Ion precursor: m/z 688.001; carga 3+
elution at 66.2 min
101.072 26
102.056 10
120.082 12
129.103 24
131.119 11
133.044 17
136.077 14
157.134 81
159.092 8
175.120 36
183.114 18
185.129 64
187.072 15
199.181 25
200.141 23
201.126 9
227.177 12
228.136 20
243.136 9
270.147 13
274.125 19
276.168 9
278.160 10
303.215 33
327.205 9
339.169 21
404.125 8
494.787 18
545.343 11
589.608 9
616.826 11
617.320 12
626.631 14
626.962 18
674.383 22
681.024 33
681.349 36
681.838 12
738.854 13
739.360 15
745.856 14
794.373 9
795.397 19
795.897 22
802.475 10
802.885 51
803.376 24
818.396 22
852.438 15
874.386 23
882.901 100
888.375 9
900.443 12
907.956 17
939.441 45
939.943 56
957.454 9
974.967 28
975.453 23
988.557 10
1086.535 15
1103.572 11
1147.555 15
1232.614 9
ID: LAIC(+57.02)NEEEDWKEIEKR (high)
PTMs: carbamidomethylation on C4 | Elemental formula: C88H140N24O31S | Calculated monoisotopic mass: 2060.9837 Da | Bond coverage: 14 of 15 | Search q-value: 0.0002 | Taxon: Marchantia polymorpha | Residues whose order the peaks leave open: I13-E14
Fragment assignments: imm. E (102.06) | imm. C(cam) (133.04) | a2 (157.13) | imm. W (159.09) | y1 (175.12) | b2 (185.13) | int. EI (243.14) | int. IC(+57.02) (274.13) | y2 (303.22) | int. C(+57.02)NE (404.13) | y7^2+ (494.79) | y4 (545.34) | y9^2+ (616.83) | y14^3+ (626.63) | y14^3+ M+1 (626.96) | y5 (674.38) | y10^2+ (681.35) | y11^2+ (745.86) | y12-NH3^2+ (794.37) | y6 (802.48) | y12^2+ (802.89) | y13-NH3^2+ (874.39) | y13^2+ (882.90) | y14^2+ (939.44) | y14^2+ M+1 (939.94) | y15^2+ (974.97) | y7 (988.56) | y8 (1103.57) | y9 (1232.61)

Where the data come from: Species: Marchantia polymorpha. The protease used was trypsin. Acquired on Q Exactive with HCD.